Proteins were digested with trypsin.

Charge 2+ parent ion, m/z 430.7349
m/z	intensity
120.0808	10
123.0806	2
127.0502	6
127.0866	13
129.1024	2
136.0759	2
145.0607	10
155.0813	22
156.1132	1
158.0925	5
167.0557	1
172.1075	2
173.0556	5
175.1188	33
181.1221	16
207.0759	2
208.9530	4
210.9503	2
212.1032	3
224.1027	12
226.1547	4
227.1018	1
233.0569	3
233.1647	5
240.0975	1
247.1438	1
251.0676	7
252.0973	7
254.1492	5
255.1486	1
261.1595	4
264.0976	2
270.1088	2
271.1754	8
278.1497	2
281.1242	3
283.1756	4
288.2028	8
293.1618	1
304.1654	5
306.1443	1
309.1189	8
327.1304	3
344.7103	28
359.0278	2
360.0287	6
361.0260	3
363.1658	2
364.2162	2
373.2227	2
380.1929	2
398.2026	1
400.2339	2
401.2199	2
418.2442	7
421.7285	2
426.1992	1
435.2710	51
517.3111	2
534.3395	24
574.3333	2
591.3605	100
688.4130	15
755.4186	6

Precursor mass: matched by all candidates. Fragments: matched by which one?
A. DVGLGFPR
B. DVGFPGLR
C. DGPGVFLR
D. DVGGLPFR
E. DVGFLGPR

(C)
The b and y ion matches total 2 for A, 3 for B, 12 for C, 2 for D and 2 for E.

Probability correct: 99%
Peak annotations: y1 +R at 175.12, y2 +L at 288.20, y3 +F at 435.27, y4 +V at 534.34, y5 +G at 591.36, y6 +P at 688.41, y6^2+ at 344.71, y7^2+ +G at 373.22, b2 +DG at 173.06, b3 +P at 270.11, b4 +G at 327.13, b5 +V at 426.20, y1-17 at 158.09, y2-17 at 271.18, y3-17 at 418.24, y4-17 at 517.31, y5-17 at 574.33, b3-18 at 252.10, b4-18 at 309.12, a2 at 145.06, a5 at 398.20, parent-18^2+ at 421.73, int. GP-28 at 127.09, int. GP at 155.08, int. GPG at 212.10, int. FL-28 at 233.16, int. VF at 247.14, int. PGV at 254.15, int. FL at 261.16, int. GVF at 304.17, int. PGVF at 401.22, imm. F at 120.08